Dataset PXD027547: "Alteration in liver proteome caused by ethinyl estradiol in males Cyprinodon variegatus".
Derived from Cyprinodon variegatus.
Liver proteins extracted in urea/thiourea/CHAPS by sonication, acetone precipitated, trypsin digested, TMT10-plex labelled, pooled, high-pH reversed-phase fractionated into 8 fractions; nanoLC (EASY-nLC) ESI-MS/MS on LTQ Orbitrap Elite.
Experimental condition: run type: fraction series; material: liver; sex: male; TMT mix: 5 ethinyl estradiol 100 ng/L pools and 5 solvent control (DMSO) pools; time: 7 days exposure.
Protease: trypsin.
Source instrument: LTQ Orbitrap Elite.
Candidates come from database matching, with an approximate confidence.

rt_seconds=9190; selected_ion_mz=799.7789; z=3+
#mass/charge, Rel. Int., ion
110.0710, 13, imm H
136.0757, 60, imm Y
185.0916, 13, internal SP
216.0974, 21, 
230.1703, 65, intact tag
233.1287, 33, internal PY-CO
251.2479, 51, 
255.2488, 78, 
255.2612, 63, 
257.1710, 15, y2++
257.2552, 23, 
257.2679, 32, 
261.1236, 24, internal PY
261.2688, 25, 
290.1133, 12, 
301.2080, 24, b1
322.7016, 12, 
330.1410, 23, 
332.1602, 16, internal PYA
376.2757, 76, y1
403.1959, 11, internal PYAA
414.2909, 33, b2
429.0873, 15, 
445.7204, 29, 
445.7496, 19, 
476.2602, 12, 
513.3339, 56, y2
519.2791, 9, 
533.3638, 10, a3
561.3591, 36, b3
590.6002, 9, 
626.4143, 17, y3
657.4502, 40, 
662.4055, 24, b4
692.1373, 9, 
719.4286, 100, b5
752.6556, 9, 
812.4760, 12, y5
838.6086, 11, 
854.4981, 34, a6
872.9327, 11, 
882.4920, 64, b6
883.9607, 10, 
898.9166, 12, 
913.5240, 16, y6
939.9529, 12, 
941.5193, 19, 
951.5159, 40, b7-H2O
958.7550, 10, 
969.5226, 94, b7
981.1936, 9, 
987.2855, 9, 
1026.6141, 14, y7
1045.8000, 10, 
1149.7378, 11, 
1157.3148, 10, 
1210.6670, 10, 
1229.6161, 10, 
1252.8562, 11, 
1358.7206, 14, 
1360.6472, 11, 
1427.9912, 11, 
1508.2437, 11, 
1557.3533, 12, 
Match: [TMT6plex]-ALFTGYSPYAALTGELHK[TMT6plex]
Reliability: firm
PTMs: a TMT 6/10/11-plex tag on the N-terminus and a TMT 6/10/11-plex tag on K18 | Molecular formula: C107[13C]8H175N23[15N]2O30 | Calculated mass: 2396.3146 Da | Error: +0.1 ppm | Share of listed intensity explained: 56% | Bonds covered: 13 of 17